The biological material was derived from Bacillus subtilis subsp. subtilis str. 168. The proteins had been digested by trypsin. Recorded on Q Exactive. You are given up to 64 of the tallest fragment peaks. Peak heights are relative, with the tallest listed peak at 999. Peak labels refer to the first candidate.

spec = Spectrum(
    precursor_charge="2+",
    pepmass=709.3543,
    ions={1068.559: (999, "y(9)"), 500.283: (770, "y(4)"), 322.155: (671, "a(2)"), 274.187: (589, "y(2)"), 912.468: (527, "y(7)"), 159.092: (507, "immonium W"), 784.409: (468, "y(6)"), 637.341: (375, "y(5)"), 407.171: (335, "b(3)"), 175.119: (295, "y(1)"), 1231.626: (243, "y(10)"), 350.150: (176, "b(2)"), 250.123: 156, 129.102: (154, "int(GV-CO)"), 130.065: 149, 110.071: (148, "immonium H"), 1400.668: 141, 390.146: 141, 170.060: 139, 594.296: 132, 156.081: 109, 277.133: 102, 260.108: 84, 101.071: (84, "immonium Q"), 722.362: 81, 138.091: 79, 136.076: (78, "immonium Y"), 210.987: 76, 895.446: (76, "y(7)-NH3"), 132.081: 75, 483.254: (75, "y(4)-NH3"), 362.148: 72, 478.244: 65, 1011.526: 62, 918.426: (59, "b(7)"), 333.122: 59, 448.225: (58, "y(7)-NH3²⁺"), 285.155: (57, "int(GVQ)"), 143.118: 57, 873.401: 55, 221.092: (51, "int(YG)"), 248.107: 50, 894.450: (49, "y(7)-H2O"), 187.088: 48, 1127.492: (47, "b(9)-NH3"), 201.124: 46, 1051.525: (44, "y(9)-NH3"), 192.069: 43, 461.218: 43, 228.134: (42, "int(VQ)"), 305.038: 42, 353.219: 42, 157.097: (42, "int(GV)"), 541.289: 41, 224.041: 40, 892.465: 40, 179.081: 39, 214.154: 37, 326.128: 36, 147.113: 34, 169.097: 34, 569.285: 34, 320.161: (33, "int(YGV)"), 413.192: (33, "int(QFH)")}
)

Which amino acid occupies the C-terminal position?
R (arginine).

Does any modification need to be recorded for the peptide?
The answer is no.

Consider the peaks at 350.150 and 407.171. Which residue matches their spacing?
Gap 57.021: glycine (G), residue mass 57.021.

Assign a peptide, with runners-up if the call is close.
WYGVQFHPEVR (99%)

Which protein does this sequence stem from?
GMP synthase [glutamine-hydrolyzing] (guaA, P29727), residues 166 to 176.

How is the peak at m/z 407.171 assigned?
m/z 407.171 is labelled b(3), which refers to the first 3 residues (WYG), charge 1+.

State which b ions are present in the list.
b2, b3 and b7.

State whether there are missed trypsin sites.
None.